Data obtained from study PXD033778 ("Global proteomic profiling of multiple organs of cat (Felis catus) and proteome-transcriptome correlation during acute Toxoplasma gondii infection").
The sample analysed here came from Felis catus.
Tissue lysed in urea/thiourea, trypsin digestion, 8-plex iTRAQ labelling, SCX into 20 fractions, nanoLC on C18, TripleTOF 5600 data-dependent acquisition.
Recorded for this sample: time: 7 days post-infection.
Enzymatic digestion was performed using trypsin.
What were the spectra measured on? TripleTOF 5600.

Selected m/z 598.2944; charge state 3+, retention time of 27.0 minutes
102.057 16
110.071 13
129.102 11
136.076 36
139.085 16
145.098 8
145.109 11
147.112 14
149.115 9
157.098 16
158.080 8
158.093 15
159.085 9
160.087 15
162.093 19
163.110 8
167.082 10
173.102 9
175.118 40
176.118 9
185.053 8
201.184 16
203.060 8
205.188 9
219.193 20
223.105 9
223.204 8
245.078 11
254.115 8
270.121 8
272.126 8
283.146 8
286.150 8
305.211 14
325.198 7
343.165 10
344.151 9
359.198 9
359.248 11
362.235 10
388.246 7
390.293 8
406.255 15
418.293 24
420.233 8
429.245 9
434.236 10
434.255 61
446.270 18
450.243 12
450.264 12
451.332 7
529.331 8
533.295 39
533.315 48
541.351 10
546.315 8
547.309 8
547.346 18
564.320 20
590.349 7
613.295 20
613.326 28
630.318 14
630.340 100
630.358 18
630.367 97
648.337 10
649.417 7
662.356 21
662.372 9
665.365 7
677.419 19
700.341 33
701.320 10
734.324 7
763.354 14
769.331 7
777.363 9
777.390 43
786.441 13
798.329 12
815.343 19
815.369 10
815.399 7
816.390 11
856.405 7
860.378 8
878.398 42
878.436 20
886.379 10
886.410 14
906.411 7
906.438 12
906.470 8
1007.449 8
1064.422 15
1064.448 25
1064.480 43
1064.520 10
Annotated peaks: 175.12 y1, 446.27 y4, 533.30 y5, 630.36 y6, 786.44 y8, 418.29 b1, 533.32 b2, 648.34 b3, 878.40 b5, 1007.45 b6, 1064.48 b7, 158.09 y1-NH3, 429.25 y4-NH3, 613.33 y6-NH3, 630.34 b3-H2O, 860.38 b5-H2O, 390.29 a1, 305.21 whole tag
Rank 1: [iTRAQ8plex]-LDDDDEGVPSSALR
Match confidence: confident
Mods: an iTRAQ 8-plex tag on the N-terminus; Precursor error: -10.0 ppm; Bonds covered: 10 of 13; Protein match: Cell division protein kinase 5 (CDK5, A0ABI7ZXU7); Precursor neutral mass: 1791.861 Da